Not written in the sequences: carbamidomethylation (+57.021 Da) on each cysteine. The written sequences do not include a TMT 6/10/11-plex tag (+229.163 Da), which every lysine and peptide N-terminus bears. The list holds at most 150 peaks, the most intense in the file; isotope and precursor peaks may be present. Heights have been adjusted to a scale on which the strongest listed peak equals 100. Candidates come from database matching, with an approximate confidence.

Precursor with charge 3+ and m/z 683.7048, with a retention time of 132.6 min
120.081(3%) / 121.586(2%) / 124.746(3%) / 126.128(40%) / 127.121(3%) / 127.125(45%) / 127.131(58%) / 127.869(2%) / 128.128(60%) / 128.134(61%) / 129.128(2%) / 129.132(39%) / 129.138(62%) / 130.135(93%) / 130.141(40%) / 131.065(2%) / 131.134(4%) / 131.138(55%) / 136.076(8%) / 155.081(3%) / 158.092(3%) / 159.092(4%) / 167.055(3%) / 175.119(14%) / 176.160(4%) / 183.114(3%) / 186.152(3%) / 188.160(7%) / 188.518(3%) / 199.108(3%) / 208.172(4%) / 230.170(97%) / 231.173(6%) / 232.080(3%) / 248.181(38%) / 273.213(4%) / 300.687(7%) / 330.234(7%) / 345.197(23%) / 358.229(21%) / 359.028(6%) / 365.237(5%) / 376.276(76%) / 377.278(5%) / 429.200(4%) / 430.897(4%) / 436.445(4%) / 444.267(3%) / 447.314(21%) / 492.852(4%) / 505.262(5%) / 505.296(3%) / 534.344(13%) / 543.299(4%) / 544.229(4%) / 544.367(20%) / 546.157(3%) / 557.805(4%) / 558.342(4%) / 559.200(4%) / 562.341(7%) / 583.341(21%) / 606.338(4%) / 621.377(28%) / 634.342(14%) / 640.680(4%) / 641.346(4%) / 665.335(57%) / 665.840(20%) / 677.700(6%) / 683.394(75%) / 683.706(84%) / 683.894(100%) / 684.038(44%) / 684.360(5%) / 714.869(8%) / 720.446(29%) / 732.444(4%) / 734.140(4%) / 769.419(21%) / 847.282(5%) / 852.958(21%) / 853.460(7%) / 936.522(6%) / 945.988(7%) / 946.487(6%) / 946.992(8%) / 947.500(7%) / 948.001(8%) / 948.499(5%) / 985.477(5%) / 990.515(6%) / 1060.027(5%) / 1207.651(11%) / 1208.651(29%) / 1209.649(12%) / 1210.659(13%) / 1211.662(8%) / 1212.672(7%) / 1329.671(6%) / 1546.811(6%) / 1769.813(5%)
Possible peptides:
#1 DVRWPTETDVSSAK (99%)
Modifications: only the fixed ones
Chemical formula: C84[13C]8H147N21[15N]2O29
Calculated monoisotopic mass: 2048.0944 Da
Mass error: -0.9 ppm
Backbone bonds with an ion: 9 of 13
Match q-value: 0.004
From protein: Microtubule-associated protein 4 (MAP4, P27816)
Residues: 319-332
Species: Homo sapiens
Observed mass: 2048.093 Da
Order taken from the database: W4-E7, T8-D9
Explained peaks:
y1+: 376.276
y2+: 447.314
y3+: 534.344
y4+: 621.377
y5+: 720.446
y7+: 936.522
y13++: 852.958
b1+: 345.197
b2+: 444.267
b3++: 300.687
b9+: 1329.671
b9++: 665.335
b10++: 714.869
b3-NH3+: 583.341
b4-NH3+: 769.419
precursor-H2O+++: 677.700
precursor+++: 683.706
internal PT: 199.108
internal PTET: 429.200
internal PTETD: 544.229
imm W: 159.092
cleaved tag: 230.170
reporter ion: 126.128
reporter ion: 127.121
reporter ion: 127.125
reporter ion: 127.131
reporter ion: 128.128
reporter ion: 128.134
reporter ion: 129.128
reporter ion: 129.132
reporter ion: 129.138
reporter ion: 130.135
reporter ion: 130.141
reporter ion: 131.134
reporter ion: 131.138
cleaved tag iso1: 231.173
y1+ iso1: 377.278
b9++ iso1: 665.840
precursor+++ iso1: 684.038
y13++ iso1: 853.460
Looks chimeric with: QFEGLADK (2+, m/z 683.39): b2+ 505.296, y3+ 562.341, b3+ 634.342, y5+ 732.444, b7+ 990.515

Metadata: Organism: Homo sapiens. Sample conditions: material: lung tissue; clinical group: never-smoker lung adenocarcinoma without EGFR or ALK alteration; extract: tryptic peptides, high-pH reversed-phase fraction, global proteome; fraction: 15. Digestion protease: trypsin. The spectra come from Q Exactive, and fragmentation was by HCD.